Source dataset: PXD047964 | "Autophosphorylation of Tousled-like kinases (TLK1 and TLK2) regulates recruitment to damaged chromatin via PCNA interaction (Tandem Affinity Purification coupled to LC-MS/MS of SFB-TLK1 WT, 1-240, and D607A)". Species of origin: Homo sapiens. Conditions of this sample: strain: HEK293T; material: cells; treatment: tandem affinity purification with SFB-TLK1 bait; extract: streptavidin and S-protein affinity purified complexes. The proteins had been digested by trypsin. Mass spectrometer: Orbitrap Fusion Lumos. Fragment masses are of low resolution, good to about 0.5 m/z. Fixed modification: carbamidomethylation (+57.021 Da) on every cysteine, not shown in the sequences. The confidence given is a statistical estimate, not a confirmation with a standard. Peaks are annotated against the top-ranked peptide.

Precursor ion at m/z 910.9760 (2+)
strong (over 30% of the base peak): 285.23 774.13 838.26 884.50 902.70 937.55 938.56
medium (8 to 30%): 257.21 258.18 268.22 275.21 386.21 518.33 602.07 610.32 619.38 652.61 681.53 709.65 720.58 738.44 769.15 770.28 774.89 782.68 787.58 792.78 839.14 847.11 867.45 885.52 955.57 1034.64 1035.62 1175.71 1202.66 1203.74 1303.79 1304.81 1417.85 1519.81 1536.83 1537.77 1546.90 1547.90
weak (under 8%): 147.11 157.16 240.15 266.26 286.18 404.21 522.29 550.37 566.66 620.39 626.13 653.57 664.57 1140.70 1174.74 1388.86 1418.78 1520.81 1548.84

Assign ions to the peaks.
y1 147.11; y2 275.21; y3 404.21; y4 518.33; y5 619.38; y7 787.58; y8 884.50; y9 955.57; y11 1140.70; y15 1536.83; y15++ 769.15; b2 285.23; b5 550.37; b6 681.53; b7 738.44; b9 937.55; b10 1034.64; b12 1202.66; b12++ 602.07; b13 1303.79; b13++ 652.61; b14 1417.85; b14++ 709.65; b15 1546.90; b15++ 774.13; b16++ 838.26; y2-NH3 258.18; y3-H2O 386.21; y8-NH3 867.45; y15-NH3 1519.81; b2-NH3 268.22; b6-NH3 664.57; a5 522.29; a12 1174.74; y2-H2O or a2 257.21; y14++ or b7-H2O 720.58; y5 M+1 620.39; y8 M+1 885.52; b9 M+1 938.56; b10 M+1 1035.62; b12 M+1 1203.74; b14 M+1 1418.78; y15-NH3 M+1 1520.81; y15 M+1 1537.77; b15 M+1 1547.90

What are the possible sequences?
1. RKPPAMGQAPPATNEQK [99%]

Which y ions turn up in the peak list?
y1, y2, y3, y4, y5, y7, y8, y9, y11 and y15.

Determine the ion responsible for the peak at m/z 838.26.
Ion: b16++. m/z: 838.26. Corresponds to the first 16 residues (RKPPAMGQAPPATNEQ), charge 2+.

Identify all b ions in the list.
b2, b5, b6, b7, b9, b10, b12, b13, b14, b15 and b16.